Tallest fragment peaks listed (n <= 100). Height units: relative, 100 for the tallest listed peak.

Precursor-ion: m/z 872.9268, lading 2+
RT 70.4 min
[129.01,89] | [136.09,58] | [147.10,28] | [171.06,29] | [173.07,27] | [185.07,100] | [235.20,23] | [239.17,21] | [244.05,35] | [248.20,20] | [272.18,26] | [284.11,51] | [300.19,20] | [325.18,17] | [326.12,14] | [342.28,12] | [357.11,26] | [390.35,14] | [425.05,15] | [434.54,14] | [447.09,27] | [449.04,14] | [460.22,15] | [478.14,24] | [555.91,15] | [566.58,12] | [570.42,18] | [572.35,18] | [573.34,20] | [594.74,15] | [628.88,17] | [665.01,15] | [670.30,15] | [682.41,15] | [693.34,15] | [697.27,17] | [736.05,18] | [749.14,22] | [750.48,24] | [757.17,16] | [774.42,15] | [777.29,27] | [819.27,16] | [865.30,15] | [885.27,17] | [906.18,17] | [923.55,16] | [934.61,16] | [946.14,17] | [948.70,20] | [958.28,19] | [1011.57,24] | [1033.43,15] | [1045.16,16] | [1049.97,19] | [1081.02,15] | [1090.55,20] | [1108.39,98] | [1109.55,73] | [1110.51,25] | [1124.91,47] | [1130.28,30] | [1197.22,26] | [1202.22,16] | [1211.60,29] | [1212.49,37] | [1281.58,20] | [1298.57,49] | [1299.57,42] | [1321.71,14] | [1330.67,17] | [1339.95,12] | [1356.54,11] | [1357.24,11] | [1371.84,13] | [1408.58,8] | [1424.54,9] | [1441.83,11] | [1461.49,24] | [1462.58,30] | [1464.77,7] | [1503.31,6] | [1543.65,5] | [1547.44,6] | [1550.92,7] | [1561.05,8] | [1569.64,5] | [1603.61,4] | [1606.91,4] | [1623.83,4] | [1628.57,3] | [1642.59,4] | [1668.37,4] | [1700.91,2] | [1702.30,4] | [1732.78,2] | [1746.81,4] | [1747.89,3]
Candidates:
1) IAVYSCPFDGTITETK - near certain
Matched intensity: 38%
Bond coverage: 9 of 15
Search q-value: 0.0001
Peak labels: 185.07 [b2] | 1108.39 [y10] | 129.01 [y1-H2O] | 1109.55 [y10 13C] | 136.09 [immonium Y] | 284.11 [b3] | 1298.57 [y12] | 1299.57 [y12 13C] | 1211.60 [y11] | 147.10 [y1] | 447.09 [b4] | 478.14 [y4] | 1461.49 [y13] | 1011.57 [y9] | 573.34 [y5-H2O] | 248.20 [y2] | 460.22 [y4-H2O] | 1543.65 [y14-NH3]

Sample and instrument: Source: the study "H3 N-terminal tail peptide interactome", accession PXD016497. Sample organism: Xenopus laevis. Sample details: material: egg extract; extract: biotinylated H3.3 N-terminal tail peptide pull-down, streptavidin beads. The protease used was trypsin. Instrument = Orbitrap Fusion; fragmentation = HCD. Expect fragment mass errors of up to 0.5 m/z.